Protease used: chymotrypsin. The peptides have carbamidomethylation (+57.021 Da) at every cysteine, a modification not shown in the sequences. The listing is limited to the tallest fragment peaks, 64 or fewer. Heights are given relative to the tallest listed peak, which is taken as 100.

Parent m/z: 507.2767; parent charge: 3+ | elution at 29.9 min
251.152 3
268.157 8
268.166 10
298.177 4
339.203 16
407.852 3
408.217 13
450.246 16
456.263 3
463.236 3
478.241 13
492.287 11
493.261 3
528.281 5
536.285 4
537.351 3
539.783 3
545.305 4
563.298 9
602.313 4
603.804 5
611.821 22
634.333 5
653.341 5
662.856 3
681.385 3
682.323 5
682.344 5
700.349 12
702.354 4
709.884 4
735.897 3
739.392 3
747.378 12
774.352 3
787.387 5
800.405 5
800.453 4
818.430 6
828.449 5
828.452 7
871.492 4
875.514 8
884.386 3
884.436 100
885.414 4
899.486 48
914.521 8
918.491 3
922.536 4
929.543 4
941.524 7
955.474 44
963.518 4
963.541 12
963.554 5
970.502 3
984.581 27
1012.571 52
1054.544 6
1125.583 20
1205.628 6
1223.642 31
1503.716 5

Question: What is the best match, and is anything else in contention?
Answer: TPVPAVAPSPRYQH
Confidence: 0.99

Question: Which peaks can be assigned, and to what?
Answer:
* 700.35 = y5
* 787.39 = y6
* 884.44 = y7
* 955.47 = y8
* 478.24 = y8^2+
* 1054.54 = y9
* 1125.58 = y10
* 563.30 = y10^2+
* 611.82 = y11^2+
* 408.22 = y11^3+
* 709.88 = y13^2+
* 298.18 = b3
* 268.17 = int VPA
* 339.20 = int PAVA